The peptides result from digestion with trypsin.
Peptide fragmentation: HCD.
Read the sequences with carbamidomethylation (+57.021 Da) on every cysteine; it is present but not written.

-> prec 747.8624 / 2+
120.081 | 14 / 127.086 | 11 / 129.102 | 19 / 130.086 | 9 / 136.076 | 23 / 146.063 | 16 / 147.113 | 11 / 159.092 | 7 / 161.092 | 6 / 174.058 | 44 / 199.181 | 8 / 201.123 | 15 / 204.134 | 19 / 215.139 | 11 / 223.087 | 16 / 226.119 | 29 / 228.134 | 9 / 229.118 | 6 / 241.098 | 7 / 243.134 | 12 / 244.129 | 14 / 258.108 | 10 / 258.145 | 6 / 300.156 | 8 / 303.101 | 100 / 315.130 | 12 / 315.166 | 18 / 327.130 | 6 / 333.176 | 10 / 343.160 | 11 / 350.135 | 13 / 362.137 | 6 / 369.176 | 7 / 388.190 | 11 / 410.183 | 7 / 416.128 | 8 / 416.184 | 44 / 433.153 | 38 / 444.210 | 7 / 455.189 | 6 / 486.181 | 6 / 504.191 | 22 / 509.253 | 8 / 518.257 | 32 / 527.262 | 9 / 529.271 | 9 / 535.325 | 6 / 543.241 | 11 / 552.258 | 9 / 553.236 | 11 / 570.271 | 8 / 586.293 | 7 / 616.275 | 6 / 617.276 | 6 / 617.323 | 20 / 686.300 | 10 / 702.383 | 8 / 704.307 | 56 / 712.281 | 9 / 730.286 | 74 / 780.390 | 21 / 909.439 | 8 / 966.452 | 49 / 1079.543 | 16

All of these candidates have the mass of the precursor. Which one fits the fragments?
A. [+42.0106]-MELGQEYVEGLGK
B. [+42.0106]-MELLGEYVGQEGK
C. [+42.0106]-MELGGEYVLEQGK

Candidate B. The number of matched b and y ions is 6 for A, 14 for B and 6 for C.

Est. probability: 99%
Peak annotations: 303.101 (b(2)), 966.452 (y(9)), 416.184 (b(3)), 174.058 (b(1)), 518.257 (y(5)), 136.076 (imm. Y), 780.390 (y(7)), 617.323 (y(6)), 204.134 (y(2)), 129.102 (y(1)-H2O), 315.166 (y(3)-H2O), 146.063 (a(1)), 1079.543 (y(10)), 350.135 (GEY internal), 243.134 (EL internal), 315.130 (GQE internal), 147.113 (y(1)), 388.190 (a(3)), 215.139 (EL-CO internal), 333.176 (y(3)), 258.108 (QE internal), 130.086 (y(1)-NH3), 529.271 (b(4)), 909.439 (y(8)), 300.156 (LGE internal), 586.293 (b(5)), 444.210 (y(4)-NH3)